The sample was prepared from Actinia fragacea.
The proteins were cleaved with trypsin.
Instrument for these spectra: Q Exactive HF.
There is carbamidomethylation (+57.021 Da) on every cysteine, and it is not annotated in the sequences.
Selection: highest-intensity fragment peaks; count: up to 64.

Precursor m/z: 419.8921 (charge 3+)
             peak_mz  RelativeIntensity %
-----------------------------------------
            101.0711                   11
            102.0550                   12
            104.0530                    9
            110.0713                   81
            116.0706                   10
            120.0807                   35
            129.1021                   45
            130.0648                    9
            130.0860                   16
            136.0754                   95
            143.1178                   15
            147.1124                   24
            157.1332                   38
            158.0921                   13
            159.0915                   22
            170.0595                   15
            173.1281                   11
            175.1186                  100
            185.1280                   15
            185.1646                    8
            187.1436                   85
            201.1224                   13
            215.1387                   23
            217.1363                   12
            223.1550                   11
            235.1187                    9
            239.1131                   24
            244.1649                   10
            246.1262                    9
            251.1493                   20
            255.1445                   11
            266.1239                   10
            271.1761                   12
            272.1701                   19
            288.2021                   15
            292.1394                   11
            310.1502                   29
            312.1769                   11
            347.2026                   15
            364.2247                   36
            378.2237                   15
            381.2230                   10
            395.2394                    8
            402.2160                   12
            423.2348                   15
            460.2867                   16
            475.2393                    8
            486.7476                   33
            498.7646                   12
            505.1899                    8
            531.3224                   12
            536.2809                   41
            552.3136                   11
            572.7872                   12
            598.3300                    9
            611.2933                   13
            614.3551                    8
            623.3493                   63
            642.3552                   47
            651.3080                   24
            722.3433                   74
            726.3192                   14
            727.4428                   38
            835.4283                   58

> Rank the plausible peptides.
IATHLADYTPR
Estimated confidence: 99%
Close rivals: none found

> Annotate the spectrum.
110.07 imm. H, 136.08 imm. Y, 157.13 a2, 158.09 y1-NH3, 175.12 y1, 185.13 b2, 223.16 internal HL-CO, 239.11 internal TH, 251.15 internal HL, 255.14 y2-NH3, 272.17 y2, 292.14 internal ATH-H2O, 310.15 internal ATH, 395.24 a4, 423.23 b4, 486.75 y8²⁺, 536.28 y4, 572.79 y10²⁺, 651.31 y5, 722.34 y6, 835.43 y7

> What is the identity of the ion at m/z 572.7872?
The ion y10²⁺ gives the peak at m/z 572.7872; it corresponds to the last 10 residues (ATHLADYTPR), charge 2+.

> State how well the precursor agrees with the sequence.
We calculate m/z 419.8911, so the error is +2.5 ppm.

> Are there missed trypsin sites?
None.